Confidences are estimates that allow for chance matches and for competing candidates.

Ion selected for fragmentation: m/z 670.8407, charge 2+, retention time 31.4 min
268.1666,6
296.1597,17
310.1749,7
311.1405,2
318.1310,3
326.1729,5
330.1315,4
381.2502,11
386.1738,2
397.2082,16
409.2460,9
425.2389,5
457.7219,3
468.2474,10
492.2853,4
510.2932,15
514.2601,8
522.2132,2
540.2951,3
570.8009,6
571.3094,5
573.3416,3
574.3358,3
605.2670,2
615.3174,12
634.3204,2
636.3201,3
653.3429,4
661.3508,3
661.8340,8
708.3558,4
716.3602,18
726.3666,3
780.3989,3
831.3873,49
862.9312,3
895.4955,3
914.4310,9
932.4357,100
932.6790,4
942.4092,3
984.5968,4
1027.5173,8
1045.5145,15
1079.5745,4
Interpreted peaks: 310.1749 [y2] | 397.2082 [y3] | 468.2474 [y4] | 615.3174 [y5] | 716.3602 [y6] | 831.3873 [y7] | 932.4357 [y8] | 1045.5145 [y9] | 296.1597 [b3] | 409.2460 [b4] | 510.2932 [b5] | 726.3666 [b7] | 914.4310 [y8-18] | 457.7219 [y8-18^2+] | 1027.5173 [y9-18] | 514.2601 [y9-18^2+] | 570.8009 [y10-18^2+] | 492.2853 [b5-18] | 708.3558 [b7-18] | 268.1666 [a3] | 381.2502 [a4] | 661.8340 [p-18^2+] | 318.1310 [internal-TDT]
Candidate peptides:
1. (pyro)-QALLTDTFASYK | firm
Modifications: cyclisation to pyroglutamate on the N-terminus
Molecular formula: C62H93N13O20
Calculated mass: 1339.6660 Da
Intensity explained: 82%
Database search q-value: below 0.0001

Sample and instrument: Sample species: Myxococcus xanthus. Sample details: material: cells; treatment: biotin 100 µM and cephalexin 35 µg/ml; time: 4 h; medium: 1% CTT liquid medium; extract: streptavidin enrichment of biotinylated proteins, on-bead tryptic digest. For digestion, trypsin was used. Instrument: Orbitrap Exploris 480; fragmentation: HCD.